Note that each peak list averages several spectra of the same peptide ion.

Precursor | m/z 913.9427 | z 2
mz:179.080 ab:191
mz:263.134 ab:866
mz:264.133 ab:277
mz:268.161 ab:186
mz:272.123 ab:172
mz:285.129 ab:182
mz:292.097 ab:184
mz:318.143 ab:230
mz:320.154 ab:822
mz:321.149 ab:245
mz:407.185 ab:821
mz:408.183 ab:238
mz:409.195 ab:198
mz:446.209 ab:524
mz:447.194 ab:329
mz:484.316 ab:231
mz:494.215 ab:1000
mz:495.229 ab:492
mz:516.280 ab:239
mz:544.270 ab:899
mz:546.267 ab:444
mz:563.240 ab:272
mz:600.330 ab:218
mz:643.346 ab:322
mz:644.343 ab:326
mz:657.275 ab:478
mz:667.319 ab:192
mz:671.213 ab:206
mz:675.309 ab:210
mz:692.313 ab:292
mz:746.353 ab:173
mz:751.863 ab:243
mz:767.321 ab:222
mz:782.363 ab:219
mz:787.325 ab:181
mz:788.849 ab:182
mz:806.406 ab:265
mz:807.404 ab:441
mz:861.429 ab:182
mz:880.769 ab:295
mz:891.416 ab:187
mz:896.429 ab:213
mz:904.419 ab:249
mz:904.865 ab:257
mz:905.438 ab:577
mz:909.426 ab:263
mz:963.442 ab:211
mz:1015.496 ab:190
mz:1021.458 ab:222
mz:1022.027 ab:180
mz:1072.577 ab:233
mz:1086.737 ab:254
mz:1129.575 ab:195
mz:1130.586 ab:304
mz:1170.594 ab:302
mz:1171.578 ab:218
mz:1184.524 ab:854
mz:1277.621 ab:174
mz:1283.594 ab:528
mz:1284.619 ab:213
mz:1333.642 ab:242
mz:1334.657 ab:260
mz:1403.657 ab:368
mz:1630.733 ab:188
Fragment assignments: 263.134 y2, 264.133 y2 isotope, 320.154 y3, 407.185 y4, 408.183 y4 isotope, 494.215 y5, 516.280 a5, 544.270 b5, 643.346 b6, 657.275 y6, 667.319 b11++, 806.406 b7, 1021.458 y9, 1170.594 b10, 1171.578 b10 isotope, 1184.524 y10, 1283.594 y11, 1333.642 b11, 1334.657 b11 isotope, 1403.657 b12-NH3
Possible identities:
1. VVMDVVYNHLYSSGPF | very high
Monoisotopic mass: 1825.8709 Da
Share of listed intensity explained: 46%

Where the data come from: The material is from Zea mays. Fragmentation used: CID.